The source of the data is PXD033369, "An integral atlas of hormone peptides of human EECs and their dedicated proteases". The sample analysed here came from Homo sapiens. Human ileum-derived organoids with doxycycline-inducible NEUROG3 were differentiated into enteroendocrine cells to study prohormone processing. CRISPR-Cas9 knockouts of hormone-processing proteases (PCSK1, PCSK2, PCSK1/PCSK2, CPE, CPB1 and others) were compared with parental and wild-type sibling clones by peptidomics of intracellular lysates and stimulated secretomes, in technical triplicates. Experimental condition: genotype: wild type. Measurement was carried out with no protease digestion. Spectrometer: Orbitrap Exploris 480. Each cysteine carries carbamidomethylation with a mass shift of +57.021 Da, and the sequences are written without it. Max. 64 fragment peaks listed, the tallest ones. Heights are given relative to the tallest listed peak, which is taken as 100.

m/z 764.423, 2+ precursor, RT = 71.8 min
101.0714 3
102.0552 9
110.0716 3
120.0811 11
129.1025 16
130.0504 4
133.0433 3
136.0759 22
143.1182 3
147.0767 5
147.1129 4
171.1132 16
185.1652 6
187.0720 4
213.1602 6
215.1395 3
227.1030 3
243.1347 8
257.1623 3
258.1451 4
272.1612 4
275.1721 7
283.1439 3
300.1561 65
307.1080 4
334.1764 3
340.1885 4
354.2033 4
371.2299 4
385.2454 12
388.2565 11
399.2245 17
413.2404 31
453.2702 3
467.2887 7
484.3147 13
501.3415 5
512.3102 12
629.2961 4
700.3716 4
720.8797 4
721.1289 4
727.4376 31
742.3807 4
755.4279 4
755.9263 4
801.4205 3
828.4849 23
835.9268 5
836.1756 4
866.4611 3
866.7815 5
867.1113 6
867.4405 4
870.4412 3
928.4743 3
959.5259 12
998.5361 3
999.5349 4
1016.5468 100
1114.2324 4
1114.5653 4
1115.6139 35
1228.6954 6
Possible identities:
* LGELVGMTPEIIQK - high, 90%
Molecular formula: C68H118N16O21S
Calculated monoisotopic mass: 1526.8378 Da
Explained intensity: 79%
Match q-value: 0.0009
Measured neutral mass: 1526.831 Da
Order not fixed by the main ion series: L1-G2, P9-E10
Peaks accounted for:
147.1129,y1+
275.1721,y2+
388.2565,y3+
501.3415,y4+
727.4376,y6+
828.4849,y7+
959.5259,y8+
1016.5468,y9+
1115.6139,y10+
1228.6954,y11+
171.1132,b2+
300.1561,b3+
413.2404,b4+
512.3102,b5+
700.3716,b7+
801.4205,b8+
129.1025,y1-H2O+
257.1623,y2-H2O+
258.1451,y2-NH3+
371.2299,y3-NH3+
484.3147,y4-NH3+
998.5361,y9-H2O+
143.1182,a2+
272.1612,a3+
385.2454,a4+
755.4279,p-H2O++
185.1652,internal LV-CO
187.0720,internal GE
213.1602,internal LV
215.1395,internal EL-CO
227.1030,internal PE
243.1347,internal EL
340.1885,internal PEI
399.2245,internal GELV
453.2702,internal PEII
101.0714,Imm-Q
102.0552,Imm-E
755.9263,p-H2O++ 13C